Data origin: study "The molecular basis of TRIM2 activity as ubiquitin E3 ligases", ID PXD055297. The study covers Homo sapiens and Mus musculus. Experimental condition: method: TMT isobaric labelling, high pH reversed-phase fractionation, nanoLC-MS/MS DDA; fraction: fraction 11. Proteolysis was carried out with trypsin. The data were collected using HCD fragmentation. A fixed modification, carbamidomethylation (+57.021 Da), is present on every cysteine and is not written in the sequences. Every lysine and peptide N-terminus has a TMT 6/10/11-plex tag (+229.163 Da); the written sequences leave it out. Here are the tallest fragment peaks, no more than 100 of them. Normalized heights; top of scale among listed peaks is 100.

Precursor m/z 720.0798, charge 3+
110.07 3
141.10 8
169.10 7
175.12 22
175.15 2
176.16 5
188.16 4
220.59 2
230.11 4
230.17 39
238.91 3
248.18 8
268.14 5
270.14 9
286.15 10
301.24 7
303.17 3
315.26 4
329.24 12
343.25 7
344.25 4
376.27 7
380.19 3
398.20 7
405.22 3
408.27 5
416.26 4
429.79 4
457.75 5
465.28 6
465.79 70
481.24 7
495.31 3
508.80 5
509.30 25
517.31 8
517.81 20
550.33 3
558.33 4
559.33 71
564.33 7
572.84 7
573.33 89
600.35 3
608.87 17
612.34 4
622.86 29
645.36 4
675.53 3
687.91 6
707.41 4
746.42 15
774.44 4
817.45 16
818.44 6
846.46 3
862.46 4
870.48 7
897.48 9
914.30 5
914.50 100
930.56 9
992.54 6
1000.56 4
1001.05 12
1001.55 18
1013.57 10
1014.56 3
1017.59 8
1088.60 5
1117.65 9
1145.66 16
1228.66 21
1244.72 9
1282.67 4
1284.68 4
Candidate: VKEDSQVPATQTLQR
Posterior probability: 0.99
Modified residues: only the fixed ones
Formula: C87[13C]8H162N24[15N]2O30
Calculated monoisotopic mass: 2157.2159 Da
Precursor error: +0.8 ppm
Explained intensity: 66%
Backbone bonds with an ion: 13 of 14
Fragment ions: 141.10 -> int. PA-CO | 169.10 -> int. PA | 175.12 -> y1+ | 230.11 -> int. TQ | 230.17 -> intact tag | 270.14 -> int. PAT | 286.15 -> y2-NH3+ | 301.24 -> a1+ | 303.17 -> y2+ | 329.24 -> b1+ | 398.20 -> int. PATQ | 408.27 -> b3++ | 416.26 -> y3+ | 457.75 -> y8++ | 465.79 -> b4++ | 509.30 -> b5++ | 517.31 -> y4+ | 564.33 -> b6-H2O++ | 573.33 -> b6++ | 622.86 -> b7++ | 645.36 -> y5+ | 746.42 -> y6+ | 817.45 -> y7+ | 897.48 -> y8-NH3+ | 914.50 -> y8+ | 930.56 -> b4+ | 992.54 -> b14++ | 1000.56 -> b5-NH3+ | 1013.57 -> y9+ | 1017.59 -> b5+ | 1145.66 -> b6+ | 1228.66 -> y11+ | 1244.72 -> b7+